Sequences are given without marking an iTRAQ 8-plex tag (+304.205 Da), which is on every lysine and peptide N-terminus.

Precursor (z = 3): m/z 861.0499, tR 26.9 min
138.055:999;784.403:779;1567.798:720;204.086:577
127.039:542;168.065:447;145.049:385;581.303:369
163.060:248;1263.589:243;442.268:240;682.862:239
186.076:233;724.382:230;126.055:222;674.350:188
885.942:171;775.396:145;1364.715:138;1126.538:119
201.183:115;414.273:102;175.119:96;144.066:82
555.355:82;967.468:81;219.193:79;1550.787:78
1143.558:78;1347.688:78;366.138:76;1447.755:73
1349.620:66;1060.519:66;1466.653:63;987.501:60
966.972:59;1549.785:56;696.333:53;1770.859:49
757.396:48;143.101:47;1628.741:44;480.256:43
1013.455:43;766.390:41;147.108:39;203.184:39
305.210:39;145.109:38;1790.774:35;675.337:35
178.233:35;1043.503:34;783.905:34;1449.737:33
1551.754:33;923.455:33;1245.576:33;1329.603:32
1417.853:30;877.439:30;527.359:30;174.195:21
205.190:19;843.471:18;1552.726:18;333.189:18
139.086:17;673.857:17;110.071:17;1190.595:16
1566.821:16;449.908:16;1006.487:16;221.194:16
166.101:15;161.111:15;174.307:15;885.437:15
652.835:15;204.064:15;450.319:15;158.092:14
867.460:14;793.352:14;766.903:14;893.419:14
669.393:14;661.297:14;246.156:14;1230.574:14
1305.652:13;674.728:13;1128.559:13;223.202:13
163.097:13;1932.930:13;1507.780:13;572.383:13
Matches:
* HLN(+1216.42)DTFSAR	0.90
Chemical formula: C98[13C]7H169N20[15N]O53 | Monoisotopic mass: 2580.1380 Da | Mass error: -3.9 ppm | Backbone bonds with an ion: 8 of 8 | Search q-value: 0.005 | Order taken from the database: none
Peak assignments:
- Imm-H, 110.071
- HexNAc fragment oxonium, 138.055
- HexNAc fragment oxonium, 144.066
- y1-NH3, 158.092
- HexNAc-2H2O oxonium, 168.065
- y1, 175.119
- HexNAc-H2O oxonium, 186.076
- HexNAc oxonium, 204.086
- y2, 246.156
- intact tag, 305.210
- y3, 333.189
- HexHexNAc oxonium, 366.138
- a1, 414.273
- b1, 442.268
- y4, 480.256
- a2, 527.359
- b2, 555.355
- y5, 581.303
- b3, 669.393
- Y0++, 682.862
- y6, 696.333
- Y1++, 784.403
- y7-NH3, 793.352
- b5-H2O, 867.460
- Y2++, 885.942
- y8, 923.455
- Y3++, 966.972
- Y3++ 13C, 967.468
- b8, 1190.595
- Y0, 1364.715
- Y1, 1567.798
- Y2, 1770.859
- Y3, 1932.930

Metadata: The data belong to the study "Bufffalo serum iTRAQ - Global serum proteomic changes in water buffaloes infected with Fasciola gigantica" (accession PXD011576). Species sampled: Bos taurus. Experimental condition: material: serum; extract: abundant protein depletion (ProteoMiner), tryptic peptides. The sample was digested using trypsin. The measurements used LTQ Orbitrap as the mass spectrometer and HCD for fragmentation.